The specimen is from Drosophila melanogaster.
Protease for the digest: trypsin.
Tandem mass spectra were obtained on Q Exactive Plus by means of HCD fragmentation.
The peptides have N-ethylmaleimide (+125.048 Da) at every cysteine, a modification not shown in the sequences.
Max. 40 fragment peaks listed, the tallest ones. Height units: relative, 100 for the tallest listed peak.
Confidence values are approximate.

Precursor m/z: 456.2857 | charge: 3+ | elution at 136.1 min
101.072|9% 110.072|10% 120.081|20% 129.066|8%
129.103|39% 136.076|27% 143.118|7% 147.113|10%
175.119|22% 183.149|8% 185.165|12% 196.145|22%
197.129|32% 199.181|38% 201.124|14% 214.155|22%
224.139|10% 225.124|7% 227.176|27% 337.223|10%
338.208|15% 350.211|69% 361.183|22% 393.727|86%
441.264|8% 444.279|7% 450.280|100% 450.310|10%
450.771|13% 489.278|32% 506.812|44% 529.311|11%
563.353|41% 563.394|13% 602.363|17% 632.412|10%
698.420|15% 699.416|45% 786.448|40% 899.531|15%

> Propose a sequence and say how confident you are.
1) QLLLISPLKGER: near certain, 99%

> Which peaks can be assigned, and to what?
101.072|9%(a1) 110.072|10%(?) 120.081|20%(?) 129.066|8%(?)
129.103|39%(?) 136.076|27%(?) 143.118|7%(?) 147.113|10%(?)
175.119|22%(y1) 183.149|8%(?) 185.165|12%(?) 196.145|22%(?)
197.129|32%(?) 199.181|38%(LL-CO internal) 201.124|14%(IS internal) 214.155|22%(a2)
224.139|10%(b2-H2O) 225.124|7%(b2-NH3) 227.176|27%(LL internal) 337.223|10%(b3-H2O)
338.208|15%(b3-NH3) 350.211|69%(y6(2+)) 361.183|22%(y3) 393.727|86%(y7(2+))
441.264|8%(y8-H2O(2+)) 444.279|7%(?) 450.280|100%(precursor-H2O(3+)) 450.310|10%(b4-H2O)
450.771|13%(?) 489.278|32%(y4) 506.812|44%(y9(2+)) 529.311|11%(?)
563.353|41%(y10(2+)) 563.394|13%(b5-H2O) 602.363|17%(y5) 632.412|10%(?)
698.420|15%(?) 699.416|45%(y6) 786.448|40%(y7) 899.531|15%(y8)